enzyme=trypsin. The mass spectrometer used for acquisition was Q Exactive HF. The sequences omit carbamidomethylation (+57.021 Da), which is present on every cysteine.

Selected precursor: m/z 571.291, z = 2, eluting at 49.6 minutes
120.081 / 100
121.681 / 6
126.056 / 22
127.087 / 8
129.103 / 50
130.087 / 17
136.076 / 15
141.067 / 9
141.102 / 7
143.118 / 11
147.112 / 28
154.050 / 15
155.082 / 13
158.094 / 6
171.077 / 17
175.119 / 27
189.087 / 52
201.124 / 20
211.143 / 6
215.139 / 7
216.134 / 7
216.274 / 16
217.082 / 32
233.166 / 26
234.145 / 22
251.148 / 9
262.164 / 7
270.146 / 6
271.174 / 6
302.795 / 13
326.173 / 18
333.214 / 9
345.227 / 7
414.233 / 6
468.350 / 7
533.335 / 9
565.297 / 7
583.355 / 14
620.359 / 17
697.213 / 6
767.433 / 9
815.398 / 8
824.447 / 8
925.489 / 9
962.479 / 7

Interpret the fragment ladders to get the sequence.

The precursor appears at m/z 571.291 with charge 2+; its neutral mass is 1140.567 Da.

Reading the y ions from the C-terminus, with water plus a proton (19.018) as the start:
y1 147.112: +128.094 = K
y2 234.145: +87.033 = S
y3 333.214: +99.069 = V
y5 533.335: +200.121 = a mass that would fit L/I + S, or T + V
y6 620.359: +87.024 = S
y7 767.433: +147.074 = F
y8 824.447: +57.014 = G
y9 925.489: +101.042 = T
How far from the last y ion to MH+? 216.09 = a mass that would fit D + T, or E + S

That gives [216.09 Da]TGFS[200.121 Da]VSK; these steps do not settle the rest.

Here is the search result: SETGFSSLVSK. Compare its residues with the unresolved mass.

SE weighs 216.075, for the gap of 216.09.
SL weighs 200.116, for the gap of 200.121.
Its calculated mass is 1140.566 Da, and the precursor gives 1140.567.

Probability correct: 0.99
Labelled peaks:
120.08 imm(F)
189.09 a2
129.10 y1-H2O
217.08 b2
147.11 y1
234.15 y2
201.12 int. SL
620.36 y6
130.09 y1-NH3
767.43 y7
925.49 y9
333.21 y3
533.34 y5
824.45 y8
216.13 y2-H2O